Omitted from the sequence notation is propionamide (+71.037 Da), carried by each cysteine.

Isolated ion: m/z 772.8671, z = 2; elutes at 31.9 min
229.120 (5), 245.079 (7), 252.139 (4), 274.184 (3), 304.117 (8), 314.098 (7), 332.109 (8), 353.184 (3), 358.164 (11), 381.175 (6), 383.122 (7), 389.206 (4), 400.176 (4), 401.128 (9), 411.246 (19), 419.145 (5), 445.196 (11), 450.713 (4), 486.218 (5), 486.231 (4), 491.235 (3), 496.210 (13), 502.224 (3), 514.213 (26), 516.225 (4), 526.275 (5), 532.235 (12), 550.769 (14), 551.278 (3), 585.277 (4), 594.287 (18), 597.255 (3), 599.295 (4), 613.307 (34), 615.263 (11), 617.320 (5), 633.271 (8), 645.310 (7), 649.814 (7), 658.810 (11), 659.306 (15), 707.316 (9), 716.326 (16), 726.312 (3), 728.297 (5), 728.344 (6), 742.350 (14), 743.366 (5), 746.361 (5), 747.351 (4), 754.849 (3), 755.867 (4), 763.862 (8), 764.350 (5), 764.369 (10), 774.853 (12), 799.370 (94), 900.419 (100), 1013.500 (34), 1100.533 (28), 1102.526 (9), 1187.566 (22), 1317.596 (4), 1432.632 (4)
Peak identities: {"229.120": "b2+", "245.079": "internal DE", "274.184": "y2+", "304.117": "internal ESS", "314.098": "internal DES-H2O", "332.109": "internal DES", "358.164": "b3+", "389.206": "internal SSLT", "411.246": "y3+", "419.145": "internal DESS", "445.196": "b4+", "450.713": "y8++", "514.213": "b5-H2O+", "526.275": "y4+", "550.769": "y10++", "585.277": "y11-H2O++", "594.287": "y11++", "613.307": "y5+", "617.320": "a6+", "645.310": "b6+", "658.810": "y12++", "659.306": "y12++ isotope", "707.316": "y13-H2O++", "716.326": "y13++", "728.344": "b7-H2O+", "742.350": "y6+", "746.361": "b7+", "763.862": "prec-H2O++", "764.350": "prec-NH3++", "764.369": "prec-H2O++ isotope", "799.370": "y7+", "900.419": "y8+", "1013.500": "y9+", "1100.533": "y10+", "1187.566": "y11+"}
Plausible peptides:
1) IDESSLTGESDHVR (0.99)
Chemical formula: C62H101N19O27
Calculated mass: 1543.7114 Da
Error: +5.3 ppm
Cleavages seen: 12 of 13
From protein: Plasma membrane calcium-transporting ATPase 3 (ATP2B3, Q16720)
Location: 239-252
Species: Homo sapiens
Precursor neutral mass: 1543.720 Da
Order taken from the database: V13-R14

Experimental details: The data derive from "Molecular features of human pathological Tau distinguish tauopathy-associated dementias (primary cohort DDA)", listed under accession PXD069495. The sample was obtained from Homo sapiens. Sample conditions: material: cerebral cortex; clinical group: Alzheimer disease; extract: sarkosyl-insoluble fraction. Digestion of the proteins employed trypsin. MS/MS acquired on timsTOF Pro.